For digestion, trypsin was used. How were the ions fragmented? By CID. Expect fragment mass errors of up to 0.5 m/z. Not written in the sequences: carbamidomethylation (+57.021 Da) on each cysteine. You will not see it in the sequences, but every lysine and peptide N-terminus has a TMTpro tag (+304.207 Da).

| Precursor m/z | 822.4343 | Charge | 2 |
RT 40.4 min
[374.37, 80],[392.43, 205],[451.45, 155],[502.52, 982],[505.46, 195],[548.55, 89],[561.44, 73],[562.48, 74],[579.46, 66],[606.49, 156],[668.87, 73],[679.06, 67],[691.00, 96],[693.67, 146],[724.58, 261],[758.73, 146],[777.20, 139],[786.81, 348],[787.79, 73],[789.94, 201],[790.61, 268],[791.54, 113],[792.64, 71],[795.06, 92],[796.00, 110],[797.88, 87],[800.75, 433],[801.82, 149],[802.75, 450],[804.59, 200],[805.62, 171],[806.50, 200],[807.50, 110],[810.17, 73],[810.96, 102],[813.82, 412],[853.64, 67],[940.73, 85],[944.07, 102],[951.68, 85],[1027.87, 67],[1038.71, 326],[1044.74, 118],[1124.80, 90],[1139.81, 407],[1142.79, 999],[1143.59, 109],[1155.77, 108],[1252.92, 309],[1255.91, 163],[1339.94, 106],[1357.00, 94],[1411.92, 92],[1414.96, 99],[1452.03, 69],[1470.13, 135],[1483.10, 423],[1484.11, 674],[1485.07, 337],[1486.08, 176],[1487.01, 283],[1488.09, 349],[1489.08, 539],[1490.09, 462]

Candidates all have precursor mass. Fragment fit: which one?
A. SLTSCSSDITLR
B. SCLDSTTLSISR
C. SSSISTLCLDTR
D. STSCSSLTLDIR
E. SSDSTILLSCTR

Final answer: A, SLTSCSSDITLR.

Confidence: 99%
Assignments:
y4: 502.52
y8: 951.68
y9 +S: 1038.71
y10 +T: 1139.81
y11 +L: 1252.92
b1 +S: 392.43
b2 +L: 505.46
b3 +T: 606.49
b4 +S: 693.67
b5 +C: 853.64
b6 +S: 940.73
b7 +S: 1027.87
b8 +D: 1142.79
b9 +I: 1255.91
b10 +T: 1357.00
b11 +L: 1470.13
y10-18^2: 561.44
b8-18: 1124.80
b11-18: 1452.03
p-18^2: 813.82
b8 isotope: 1143.59